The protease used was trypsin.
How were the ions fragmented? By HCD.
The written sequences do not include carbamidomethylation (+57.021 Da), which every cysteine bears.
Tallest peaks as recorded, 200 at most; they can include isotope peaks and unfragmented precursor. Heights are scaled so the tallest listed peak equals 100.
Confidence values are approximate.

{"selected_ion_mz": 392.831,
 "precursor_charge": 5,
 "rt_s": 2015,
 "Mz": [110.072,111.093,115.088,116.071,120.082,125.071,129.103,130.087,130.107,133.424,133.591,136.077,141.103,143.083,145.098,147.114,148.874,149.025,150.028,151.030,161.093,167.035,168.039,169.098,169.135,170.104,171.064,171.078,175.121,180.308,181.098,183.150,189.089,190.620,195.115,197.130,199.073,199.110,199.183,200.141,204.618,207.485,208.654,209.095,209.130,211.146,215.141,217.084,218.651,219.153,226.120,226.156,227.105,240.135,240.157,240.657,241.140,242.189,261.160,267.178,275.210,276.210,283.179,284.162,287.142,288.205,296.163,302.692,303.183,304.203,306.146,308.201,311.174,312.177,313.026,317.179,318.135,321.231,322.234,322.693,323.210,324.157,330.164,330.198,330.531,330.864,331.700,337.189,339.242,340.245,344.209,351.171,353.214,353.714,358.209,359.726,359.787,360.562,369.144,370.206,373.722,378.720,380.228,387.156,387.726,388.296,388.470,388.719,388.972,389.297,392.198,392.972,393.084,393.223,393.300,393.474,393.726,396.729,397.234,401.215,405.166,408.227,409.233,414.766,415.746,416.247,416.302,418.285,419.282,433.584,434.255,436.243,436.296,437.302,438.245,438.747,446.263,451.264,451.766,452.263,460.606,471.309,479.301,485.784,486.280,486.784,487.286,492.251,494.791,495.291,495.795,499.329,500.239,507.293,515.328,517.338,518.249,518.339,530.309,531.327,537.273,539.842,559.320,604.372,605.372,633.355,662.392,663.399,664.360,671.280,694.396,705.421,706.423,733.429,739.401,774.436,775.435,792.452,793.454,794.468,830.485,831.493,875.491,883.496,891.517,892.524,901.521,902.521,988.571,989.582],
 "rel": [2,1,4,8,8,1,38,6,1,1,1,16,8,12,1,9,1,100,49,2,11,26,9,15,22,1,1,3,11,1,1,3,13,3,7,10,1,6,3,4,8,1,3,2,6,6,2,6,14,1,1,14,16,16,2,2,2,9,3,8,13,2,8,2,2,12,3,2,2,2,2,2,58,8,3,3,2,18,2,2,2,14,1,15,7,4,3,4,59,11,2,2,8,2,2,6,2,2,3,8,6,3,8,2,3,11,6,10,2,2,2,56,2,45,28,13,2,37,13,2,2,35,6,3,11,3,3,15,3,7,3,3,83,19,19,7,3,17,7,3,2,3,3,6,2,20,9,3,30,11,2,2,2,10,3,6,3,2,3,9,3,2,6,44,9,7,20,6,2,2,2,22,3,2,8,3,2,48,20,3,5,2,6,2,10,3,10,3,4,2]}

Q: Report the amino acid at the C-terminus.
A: K (lysine).

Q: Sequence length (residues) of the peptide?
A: Length: 19 residues.

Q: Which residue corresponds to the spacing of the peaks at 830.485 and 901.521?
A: Gap: 71.036 | Match: alanine (A) | Residue mass: 71.037

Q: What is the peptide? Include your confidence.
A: KPLPPEPAAAPVSTSELKK
Match confidence: 0.99

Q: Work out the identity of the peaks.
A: 147.11 (y1); 275.21 (y2); 388.30 (y3); 517.34 (y4); 604.37 (y5); 302.69 (y5²⁺); 705.42 (y6); 353.21 (y6²⁺); 792.45 (y7); 396.73 (y7²⁺); 891.52 (y8); 446.26 (y8²⁺); 988.57 (y9); 494.79 (y9²⁺); 330.20 (y9³⁺); 530.31 (y10²⁺); 433.58 (y13³⁺); 226.16 (b2); 339.24 (b3); 436.30 (b4); 218.65 (b4²⁺); 267.18 (b5²⁺); 662.39 (b6); 331.70 (b6²⁺); 380.23 (b7²⁺); 830.49 (b8); 415.75 (b8²⁺); 901.52 (b9); 451.26 (b9²⁺); 486.78 (b10²⁺); 129.10 (y1-H2O); 130.09 (y1-NH3); 499.33 (y4-H2O); 344.21 (y6-H2O²⁺); 774.44 (y7-H2O); 387.73 (y7-H2O²⁺); 485.78 (y9-H2O²⁺); 209.13 (b2-NH3); 321.23 (b3-H2O); 418.29 (b4-H2O); 322.69 (b6-H2O²⁺); 115.09 (AA-CO internal); 141.10 (PA-CO internal); 143.08 (AA internal); 161.09 (ST-CO internal); 169.10 (PA internal); 169.14 (PV-CO internal); 171.08 (ST-H2O internal); 183.15 (PL-CO internal); 189.09 (ST internal); 195.12 (PP internal); 197.13 (PV internal); 199.07 (SE-H2O internal); 199.11 (PE-CO internal); 209.10 (PE-H2O internal); 211.15 (PL internal); 217.08 (SE internal); 227.11 (PE internal); 240.14 (PAA internal); 242.19 (LK internal); 284.16 (PVS internal); 306.15 (PPE-H2O internal); 308.20 (PLP internal); 311.17 (PAAA internal); 318.14 (TSE internal); 324.16 (PPE internal); 405.17 (STSE internal); 408.23 (PAAAP internal); 492.25 (PPEPA internal); 507.29 (PAAAPV internal); 537.27 (PEPAAA internal); 130.11 (y1-H2O 13C); 219.15 (b4²⁺ 13C); 241.14 (PAA internal 13C); 312.18 (PAAA internal 13C); 322.23 (b3-H2O 13C); 330.53 (y9³⁺ 13C); 330.86 (y9³⁺ 13C2); 340.25 (b3 13C); 353.71 (y6²⁺ 13C); 397.23 (y7²⁺ 13C); 409.23 (PAAAP internal 13C); 416.25 (b8²⁺ 13C); 437.30 (b4 13C); 451.77 (b9²⁺ 13C); 487.29 (b10²⁺ 13C); 495.29 (y9²⁺ 13C); 495.80 (y9²⁺ 13C2); 518.34 (y4 13C); 605.37 (y5 13C); 663.40 (b6 13C); 706.42 (y6 13C); 775.44 (y7-H2O 13C); 793.45 (y7 13C); 831.49 (b8 13C); 892.52 (y8 13C); 902.52 (b9 13C); 989.58 (y9 13C)

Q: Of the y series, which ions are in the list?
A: y1, y2, y3, y4, y5, y6, y7, y8, y9, y10 and y13.

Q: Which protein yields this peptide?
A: Tyrosine-protein kinase BTK (BTK, Q06187), residues 200 to 218.